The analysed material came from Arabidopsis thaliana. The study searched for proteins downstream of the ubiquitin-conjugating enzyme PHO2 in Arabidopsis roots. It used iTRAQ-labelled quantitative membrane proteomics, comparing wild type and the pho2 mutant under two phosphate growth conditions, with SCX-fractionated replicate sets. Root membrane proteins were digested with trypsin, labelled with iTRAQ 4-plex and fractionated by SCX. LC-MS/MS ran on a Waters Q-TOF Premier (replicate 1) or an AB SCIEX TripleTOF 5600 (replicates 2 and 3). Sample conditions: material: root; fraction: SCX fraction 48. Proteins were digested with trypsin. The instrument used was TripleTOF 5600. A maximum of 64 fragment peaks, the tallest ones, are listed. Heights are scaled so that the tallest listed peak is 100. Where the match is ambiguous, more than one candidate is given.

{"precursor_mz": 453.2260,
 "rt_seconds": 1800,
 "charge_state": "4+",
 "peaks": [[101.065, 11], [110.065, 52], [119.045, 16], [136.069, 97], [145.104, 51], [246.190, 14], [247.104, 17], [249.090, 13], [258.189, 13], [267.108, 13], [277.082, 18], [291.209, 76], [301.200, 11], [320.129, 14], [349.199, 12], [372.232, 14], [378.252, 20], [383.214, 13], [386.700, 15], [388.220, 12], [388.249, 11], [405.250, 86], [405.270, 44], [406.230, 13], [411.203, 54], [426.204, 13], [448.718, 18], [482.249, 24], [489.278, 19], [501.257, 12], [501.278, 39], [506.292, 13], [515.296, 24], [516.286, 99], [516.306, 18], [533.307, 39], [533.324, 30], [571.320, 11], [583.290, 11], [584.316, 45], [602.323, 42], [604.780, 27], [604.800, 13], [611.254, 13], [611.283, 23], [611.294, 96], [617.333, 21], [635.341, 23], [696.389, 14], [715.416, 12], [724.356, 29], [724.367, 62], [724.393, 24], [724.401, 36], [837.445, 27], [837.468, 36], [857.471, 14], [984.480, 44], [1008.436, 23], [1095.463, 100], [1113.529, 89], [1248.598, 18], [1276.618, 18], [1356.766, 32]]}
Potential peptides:
* (itraq4)-LNETLSSC(mmts)HEQSK(itraq4) | 99%
Modifications: an iTRAQ 4-plex tag on the N-terminus, methylthio (MMTS) blocking on C8 and an iTRAQ 4-plex tag on K13; Calculated monoisotopic mass: 1808.8641 Da; Precursor error: +6.0 ppm; Matched intensity: 22%; Backbone bonds with an ion: 9 of 12; Protein match: Syntaxin-121 (SYP121, Q9ZSD4); Measured neutral mass: 1808.875 Da; Residues whose order the peaks leave open: S7-C8, E10-Q11, S12-K13
Identified fragments: 378.252: y2 +SK(itraq4) | 635.341: y4 +EQ | 386.700: y5²⁺ +H | 1008.436: y7 +SC(mmts) | 1095.463: y8 +S | 604.780: y9²⁺ +L | 258.189: b1 +(itraq4)-L | 372.232: b2 +N | 501.278: b3 +E | 602.323: b4 +T | 715.416: b5 +L | 489.278: y3-NH3 | 617.333: y4-H2O | 584.316: b4-H2O | 448.718: p-H2O⁴⁺
Likely also present: (itraq4)-EHAELLM(ox)EYQNK(itraq4) (4+), giving 482.249: b3 | 611.283: b4 | 724.367: b5 | 1113.529: b8